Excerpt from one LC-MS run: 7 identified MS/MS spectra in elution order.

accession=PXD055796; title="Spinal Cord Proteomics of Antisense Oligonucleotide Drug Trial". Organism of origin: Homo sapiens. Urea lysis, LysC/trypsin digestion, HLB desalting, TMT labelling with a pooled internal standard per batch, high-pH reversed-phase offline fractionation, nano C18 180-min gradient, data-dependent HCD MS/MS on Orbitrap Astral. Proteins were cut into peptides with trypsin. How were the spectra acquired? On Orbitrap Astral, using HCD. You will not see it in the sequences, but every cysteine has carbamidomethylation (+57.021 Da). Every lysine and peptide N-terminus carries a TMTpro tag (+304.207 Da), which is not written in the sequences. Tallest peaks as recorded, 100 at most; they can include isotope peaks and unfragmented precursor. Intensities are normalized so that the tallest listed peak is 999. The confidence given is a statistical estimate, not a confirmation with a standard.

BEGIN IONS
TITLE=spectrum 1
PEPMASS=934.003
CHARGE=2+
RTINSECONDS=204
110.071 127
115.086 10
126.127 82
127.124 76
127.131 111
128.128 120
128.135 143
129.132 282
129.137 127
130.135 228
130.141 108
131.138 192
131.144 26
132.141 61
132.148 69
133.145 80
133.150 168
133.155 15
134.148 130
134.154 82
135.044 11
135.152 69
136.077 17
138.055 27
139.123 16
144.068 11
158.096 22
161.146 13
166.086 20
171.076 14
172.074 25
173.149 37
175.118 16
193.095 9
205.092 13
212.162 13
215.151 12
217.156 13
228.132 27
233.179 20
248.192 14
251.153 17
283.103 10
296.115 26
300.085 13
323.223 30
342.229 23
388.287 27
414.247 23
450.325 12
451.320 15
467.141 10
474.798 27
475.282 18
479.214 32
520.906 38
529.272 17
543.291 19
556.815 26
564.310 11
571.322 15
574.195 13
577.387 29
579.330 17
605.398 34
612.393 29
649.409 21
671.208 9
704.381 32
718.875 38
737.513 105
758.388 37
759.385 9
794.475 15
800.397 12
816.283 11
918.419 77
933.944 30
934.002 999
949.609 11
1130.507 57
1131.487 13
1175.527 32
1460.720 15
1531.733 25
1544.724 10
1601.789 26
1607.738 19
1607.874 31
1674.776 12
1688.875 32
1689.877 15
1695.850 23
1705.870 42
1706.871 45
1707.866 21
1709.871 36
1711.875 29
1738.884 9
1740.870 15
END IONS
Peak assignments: 175.118 is y_1 +R; 758.388 is y_6; 918.419 is y_7 +C; 1130.507 is y_9 +PD; 737.513 is b_1 +K; 949.609 is b_3 +PD; 158.096 is y_1-NH3; 414.247 is y_4-H2O; 136.077 is immonium Y; 126.127 is reporter; 127.124 is reporter; 127.131 is reporter; 128.128 is reporter; 128.135 is reporter; 129.132 is reporter; 129.137 is reporter; 130.135 is reporter; 130.141 is reporter; 131.138 is reporter; 131.144 is reporter; 132.141 is reporter; 132.148 is reporter; 133.145 is reporter; 133.150 is reporter; 133.155 is reporter; 134.148 is reporter; 134.154 is reporter; 135.152 is reporter; 759.385 is y_6 M+1
Top candidate: KPDCYYSIGR
P(correct): 95%
Elemental formula: C71[13C]14H133N17[15N]4O23S | Matched intensity: 50%

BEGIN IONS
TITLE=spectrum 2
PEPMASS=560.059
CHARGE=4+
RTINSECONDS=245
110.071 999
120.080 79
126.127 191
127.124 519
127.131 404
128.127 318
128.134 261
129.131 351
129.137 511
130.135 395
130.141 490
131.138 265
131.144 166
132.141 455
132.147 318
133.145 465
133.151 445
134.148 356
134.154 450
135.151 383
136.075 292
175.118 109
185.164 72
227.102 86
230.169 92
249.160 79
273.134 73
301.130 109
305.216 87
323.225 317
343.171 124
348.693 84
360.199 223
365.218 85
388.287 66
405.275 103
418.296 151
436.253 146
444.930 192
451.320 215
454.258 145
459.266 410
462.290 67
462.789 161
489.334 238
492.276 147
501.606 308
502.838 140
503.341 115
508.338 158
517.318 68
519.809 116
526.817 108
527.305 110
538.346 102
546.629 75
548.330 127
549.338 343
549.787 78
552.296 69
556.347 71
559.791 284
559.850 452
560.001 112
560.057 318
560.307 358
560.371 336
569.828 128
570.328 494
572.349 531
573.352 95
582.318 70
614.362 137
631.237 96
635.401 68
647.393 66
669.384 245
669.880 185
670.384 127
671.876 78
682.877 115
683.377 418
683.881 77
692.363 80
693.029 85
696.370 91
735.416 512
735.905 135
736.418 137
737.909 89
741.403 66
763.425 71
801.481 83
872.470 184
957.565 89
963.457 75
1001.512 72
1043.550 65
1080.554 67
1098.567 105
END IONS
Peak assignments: 451.320 is y_1 +K; 508.338 is y_2 +G; 614.362 is y_6++; 671.876 is y_7++ +D; 735.905 is y_9++ +AG; 436.253 is b_1 +M; 549.338 is b_2 +L; 696.370 is b_3 +M(ox); 560.057 is p++++; 305.216 is whole tag; 126.127 is reporter; 127.124 is reporter; 127.131 is reporter; 128.127 is reporter; 128.134 is reporter; 129.131 is reporter; 129.137 is reporter; 130.135 is reporter; 130.141 is reporter; 131.138 is reporter; 131.144 is reporter; 132.141 is reporter; 132.147 is reporter; 133.145 is reporter; 133.151 is reporter; 134.148 is reporter; 134.154 is reporter; 135.151 is reporter; 560.307 is p++++ M+1
Top candidate: MLM(ox)AAGDKDGDGK
P(correct): 90%
Elemental formula: C76[13C]21H164N18[15N]6O30S2 | Matched intensity: 43%

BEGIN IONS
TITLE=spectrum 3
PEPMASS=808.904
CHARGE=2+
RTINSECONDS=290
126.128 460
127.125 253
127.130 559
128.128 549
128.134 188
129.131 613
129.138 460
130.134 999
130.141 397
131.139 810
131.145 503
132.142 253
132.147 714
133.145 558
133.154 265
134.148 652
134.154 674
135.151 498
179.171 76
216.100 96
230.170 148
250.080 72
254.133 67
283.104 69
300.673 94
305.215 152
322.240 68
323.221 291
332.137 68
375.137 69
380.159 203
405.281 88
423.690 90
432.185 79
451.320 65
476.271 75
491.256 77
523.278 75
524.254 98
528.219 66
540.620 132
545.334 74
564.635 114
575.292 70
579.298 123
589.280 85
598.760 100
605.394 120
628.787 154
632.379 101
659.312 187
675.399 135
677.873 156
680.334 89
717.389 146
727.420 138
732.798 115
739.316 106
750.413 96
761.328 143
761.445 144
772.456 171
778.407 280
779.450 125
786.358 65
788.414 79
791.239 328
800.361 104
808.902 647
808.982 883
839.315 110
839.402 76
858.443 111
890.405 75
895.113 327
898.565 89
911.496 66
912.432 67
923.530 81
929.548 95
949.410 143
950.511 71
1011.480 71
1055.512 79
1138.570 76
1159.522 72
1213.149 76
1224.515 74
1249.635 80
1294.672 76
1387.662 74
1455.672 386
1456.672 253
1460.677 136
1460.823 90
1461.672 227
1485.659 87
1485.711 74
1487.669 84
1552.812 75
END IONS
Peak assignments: 491.256 is y_4; 839.402 is y_7 +YNA; 778.407 is b_3 +FYY; 1055.512 is b_5 +YN; 659.312 is y_6-NH3; 750.413 is a_3; 808.902 is p++; 305.215 is whole tag; 126.128 is reporter; 127.125 is reporter; 127.130 is reporter; 128.128 is reporter; 128.134 is reporter; 129.131 is reporter; 129.138 is reporter; 130.134 is reporter; 130.141 is reporter; 131.139 is reporter; 131.145 is reporter; 132.142 is reporter; 132.147 is reporter; 133.145 is reporter; 133.154 is reporter; 134.148 is reporter; 134.154 is reporter; 135.151 is reporter
Top candidate: FYYYNASTQR
P(correct): 90%
Elemental formula: C69[13C]7H106N16[15N]2O21 | Matched intensity: 54%

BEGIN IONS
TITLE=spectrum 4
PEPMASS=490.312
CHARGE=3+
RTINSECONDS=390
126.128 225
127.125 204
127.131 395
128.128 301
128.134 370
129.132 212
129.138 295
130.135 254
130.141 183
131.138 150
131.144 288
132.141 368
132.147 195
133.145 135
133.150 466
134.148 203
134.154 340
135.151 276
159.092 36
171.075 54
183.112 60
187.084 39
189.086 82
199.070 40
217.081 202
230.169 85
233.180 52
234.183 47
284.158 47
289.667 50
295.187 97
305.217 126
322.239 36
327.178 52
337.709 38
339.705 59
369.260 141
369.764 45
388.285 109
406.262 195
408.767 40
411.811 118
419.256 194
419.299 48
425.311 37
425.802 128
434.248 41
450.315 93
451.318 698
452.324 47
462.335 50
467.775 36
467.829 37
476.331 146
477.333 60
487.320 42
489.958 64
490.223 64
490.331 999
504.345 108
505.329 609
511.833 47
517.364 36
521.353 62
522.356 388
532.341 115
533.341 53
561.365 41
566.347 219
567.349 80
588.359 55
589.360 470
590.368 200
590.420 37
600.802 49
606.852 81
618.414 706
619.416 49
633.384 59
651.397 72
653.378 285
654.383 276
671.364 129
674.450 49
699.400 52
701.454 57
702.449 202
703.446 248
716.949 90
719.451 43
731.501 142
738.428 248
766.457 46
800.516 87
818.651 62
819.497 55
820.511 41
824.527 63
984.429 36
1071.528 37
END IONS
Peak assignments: 451.318 is y_1 +K; 522.356 is y_2 +A; 651.397 is y_3 +E; 738.428 is y_4 +S; 532.341 is y_7++ +VLL; 406.262 is b_1 +T; 505.329 is b_2 +V; 618.414 is b_3 +L; 731.501 is b_4 +L; 504.345 is y_2-H2O; 633.384 is y_3-H2O; 487.320 is b_2-H2O; 800.516 is b_5-H2O; 590.420 is a_3; 126.128 is reporter; 127.125 is reporter; 127.131 is reporter; 128.128 is reporter; 128.134 is reporter; 129.132 is reporter; 129.138 is reporter; 130.135 is reporter; 130.141 is reporter; 131.138 is reporter; 131.144 is reporter; 132.141 is reporter; 132.147 is reporter; 133.145 is reporter; 133.150 is reporter; 134.148 is reporter; 134.154 is reporter; 135.151 is reporter; 452.324 is y_1 M+1; 619.416 is b_3 M+1
Top candidate: TVLLSEAK
P(correct): 99%
Elemental formula: C54[13C]14H119N11[15N]4O19 | Matched intensity: 55%

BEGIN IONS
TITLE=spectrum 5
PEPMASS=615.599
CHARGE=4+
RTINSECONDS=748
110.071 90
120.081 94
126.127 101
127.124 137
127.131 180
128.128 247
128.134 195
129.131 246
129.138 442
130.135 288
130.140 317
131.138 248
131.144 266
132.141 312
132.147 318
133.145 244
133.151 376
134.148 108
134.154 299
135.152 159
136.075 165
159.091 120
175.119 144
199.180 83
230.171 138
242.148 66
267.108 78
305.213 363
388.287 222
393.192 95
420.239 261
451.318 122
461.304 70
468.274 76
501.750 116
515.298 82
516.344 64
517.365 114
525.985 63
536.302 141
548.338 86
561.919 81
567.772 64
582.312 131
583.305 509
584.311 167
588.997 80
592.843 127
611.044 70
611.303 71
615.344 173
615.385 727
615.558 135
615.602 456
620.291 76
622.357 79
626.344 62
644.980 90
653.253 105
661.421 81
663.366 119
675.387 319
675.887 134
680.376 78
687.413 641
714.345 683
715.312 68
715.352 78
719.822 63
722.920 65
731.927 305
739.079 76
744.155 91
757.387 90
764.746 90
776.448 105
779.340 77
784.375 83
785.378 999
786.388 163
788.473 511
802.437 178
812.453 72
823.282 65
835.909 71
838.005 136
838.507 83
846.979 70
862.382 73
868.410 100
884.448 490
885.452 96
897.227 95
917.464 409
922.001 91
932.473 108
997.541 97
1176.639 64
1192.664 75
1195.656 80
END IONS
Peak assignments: 175.119 is y_1 +R; 687.413 is y_6; 802.437 is y_7 +D; 917.464 is y_8 +D; 675.387 is y_9++ +K; 731.927 is y_10++ +I; 788.473 is y_11++ +L; 525.985 is y_11+++; 838.005 is y_12++ +V; 420.239 is b_1 +D; 583.305 is b_2 +Y; 714.345 is b_3 +M; 785.378 is b_4 +A; 884.448 is b_5 +V; 997.541 is b_6 +L; 722.920 is y_10-H2O++; 757.387 is a_4; 615.602 is p++++; 242.148 is int(LQ); 548.338 is int(KD); 661.421 is int(IKD); 776.448 is int(IKDD); 136.075 is immonium Y; 305.213 is whole tag; 126.127 is reporter; 127.124 is reporter; 127.131 is reporter; 128.128 is reporter; 128.134 is reporter; 129.131 is reporter; 129.138 is reporter; 130.135 is reporter; 130.140 is reporter; 131.138 is reporter; 131.144 is reporter; 132.141 is reporter; 132.147 is reporter; 133.145 is reporter; 133.151 is reporter; 134.148 is reporter; 134.154 is reporter; 135.152 is reporter; 584.311 is b_2 M+1; 675.887 is y_9++ M+1; 715.352 is b_3 M+1; 786.388 is b_4 M+1; 838.507 is y_12++ M+1; 885.452 is b_5 M+1
Top candidate: DYMAVLIKDDGTLQLR
P(correct): 99%
Elemental formula: C97[13C]14H185N23[15N]4O32S | Matched intensity: 69%

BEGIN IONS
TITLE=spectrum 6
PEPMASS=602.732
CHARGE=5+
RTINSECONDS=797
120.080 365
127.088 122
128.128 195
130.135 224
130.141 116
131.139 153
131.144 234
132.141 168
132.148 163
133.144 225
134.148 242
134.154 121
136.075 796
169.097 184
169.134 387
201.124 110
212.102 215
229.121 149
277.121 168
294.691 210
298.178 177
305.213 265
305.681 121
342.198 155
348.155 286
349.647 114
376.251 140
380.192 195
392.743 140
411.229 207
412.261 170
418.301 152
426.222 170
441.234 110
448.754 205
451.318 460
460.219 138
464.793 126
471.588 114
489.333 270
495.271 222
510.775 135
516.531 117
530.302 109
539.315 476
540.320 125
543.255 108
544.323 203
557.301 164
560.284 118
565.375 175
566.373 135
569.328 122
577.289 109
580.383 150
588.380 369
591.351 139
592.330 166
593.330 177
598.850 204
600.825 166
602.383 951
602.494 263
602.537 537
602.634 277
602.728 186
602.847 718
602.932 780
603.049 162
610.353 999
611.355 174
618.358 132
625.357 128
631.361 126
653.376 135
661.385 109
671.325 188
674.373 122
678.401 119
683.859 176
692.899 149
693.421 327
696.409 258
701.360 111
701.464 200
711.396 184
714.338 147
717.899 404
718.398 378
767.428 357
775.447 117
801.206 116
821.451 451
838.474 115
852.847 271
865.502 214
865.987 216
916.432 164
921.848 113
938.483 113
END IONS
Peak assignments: 451.318 is y_1 +K; 588.380 is y_2 +H; 294.691 is y_2++; 701.464 is y_3 +L; 544.323 is y_7++; 653.376 is y_9++ +AF; 717.899 is y_10++ +E; 767.428 is y_11++ +V; 865.502 is y_13++ +PV; 674.373 is y_15+++ +YQ; 376.251 is b_1 +A; 539.315 is b_2 +Y; 610.353 is b_3 +A; 821.451 is b_6 +PGG; 602.728 is p^5; 212.102 is int(PGG); 348.155 is int(EAF); 380.192 is int(PGGPA); 460.219 is int(PAYQ); 543.255 is int(PGGPAY); 120.080 is immonium F; 136.075 is immonium Y; 305.213 is whole tag; 128.128 is reporter; 130.135 is reporter; 130.141 is reporter; 131.139 is reporter; 131.144 is reporter; 132.141 is reporter; 132.148 is reporter; 133.144 is reporter; 134.148 is reporter; 134.154 is reporter; 540.320 is b_2 M+1; 611.355 is b_3 M+1; 718.398 is y_10++ M+1
Top candidate: AYAPGGPAYQPVVEAFGTDILHK
P(correct): 99%
Elemental formula: C128[13C]14H215N29[15N]4O38 | Matched intensity: 43%

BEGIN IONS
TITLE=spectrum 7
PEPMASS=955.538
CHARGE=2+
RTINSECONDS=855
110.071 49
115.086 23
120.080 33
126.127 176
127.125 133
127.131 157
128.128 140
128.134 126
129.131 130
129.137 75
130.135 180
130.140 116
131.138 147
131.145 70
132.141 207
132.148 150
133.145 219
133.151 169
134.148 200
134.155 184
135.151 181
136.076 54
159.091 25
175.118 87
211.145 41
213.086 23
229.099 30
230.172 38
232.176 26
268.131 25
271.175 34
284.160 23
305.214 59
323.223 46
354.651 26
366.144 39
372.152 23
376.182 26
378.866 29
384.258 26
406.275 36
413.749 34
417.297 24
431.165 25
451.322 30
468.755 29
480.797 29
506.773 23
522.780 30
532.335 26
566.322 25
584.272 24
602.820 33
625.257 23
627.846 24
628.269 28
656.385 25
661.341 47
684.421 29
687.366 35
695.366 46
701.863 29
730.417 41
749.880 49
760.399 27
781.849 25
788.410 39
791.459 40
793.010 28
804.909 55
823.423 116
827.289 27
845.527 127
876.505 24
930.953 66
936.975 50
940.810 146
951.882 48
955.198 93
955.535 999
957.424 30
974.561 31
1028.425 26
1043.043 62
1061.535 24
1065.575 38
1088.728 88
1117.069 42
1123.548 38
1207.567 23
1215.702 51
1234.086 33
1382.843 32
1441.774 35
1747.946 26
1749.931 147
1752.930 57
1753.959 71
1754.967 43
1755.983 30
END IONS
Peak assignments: 175.118 is y_1 +R; 845.527 is y_7; 974.561 is y_8 +E; 1215.702 is y_10 +QI; 566.322 is b_2 +FN; 695.366 is b_3 +E; 823.423 is b_4 +Q; 271.175 is y_2-NH3; 384.258 is y_3-NH3; 1441.774 is y_12-NH3; 955.535 is p++; 120.080 is immonium F; 136.076 is immonium Y; 305.214 is whole tag; 126.127 is reporter; 127.125 is reporter; 127.131 is reporter; 128.128 is reporter; 128.134 is reporter; 129.131 is reporter; 129.137 is reporter; 130.135 is reporter; 130.140 is reporter; 131.138 is reporter; 131.145 is reporter; 132.141 is reporter; 132.148 is reporter; 133.145 is reporter; 133.151 is reporter; 134.148 is reporter; 134.155 is reporter; 135.151 is reporter
Top candidate: FNEQIEPIYALLR
P(correct): 99%
Elemental formula: C83[13C]7H141N19[15N]2O24 | Matched intensity: 63%